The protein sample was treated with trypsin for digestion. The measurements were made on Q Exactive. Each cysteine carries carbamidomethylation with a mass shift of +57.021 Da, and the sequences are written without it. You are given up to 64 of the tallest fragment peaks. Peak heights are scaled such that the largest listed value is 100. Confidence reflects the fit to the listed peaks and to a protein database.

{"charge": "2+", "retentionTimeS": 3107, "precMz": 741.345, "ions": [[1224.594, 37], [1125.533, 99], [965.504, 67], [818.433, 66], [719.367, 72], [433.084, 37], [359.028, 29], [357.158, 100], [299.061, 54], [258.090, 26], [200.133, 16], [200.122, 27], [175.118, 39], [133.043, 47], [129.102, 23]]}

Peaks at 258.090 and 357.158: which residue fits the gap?
Observed difference: 99.068. Matching residue: valine (V). Residue mass: 99.068.

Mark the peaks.
y1 = 175.118, y7 = 719.367, y8 = 818.433, y9 = 965.504, y10 = 1125.533, y11 = 1224.594, b2 = 258.090, b3 = 357.158, a1 = 133.043

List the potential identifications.
  CPVCFVGTITGDR [0.99]

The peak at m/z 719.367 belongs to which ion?
The peak at m/z 719.367 is the ion y7, which here means the last 7 residues (GTITGDR), charge 1+.

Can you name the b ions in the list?
b2 and b3.

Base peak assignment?
m/z 357.158 is assigned as b3, that is, the first 3 residues (CPV), charge 1+.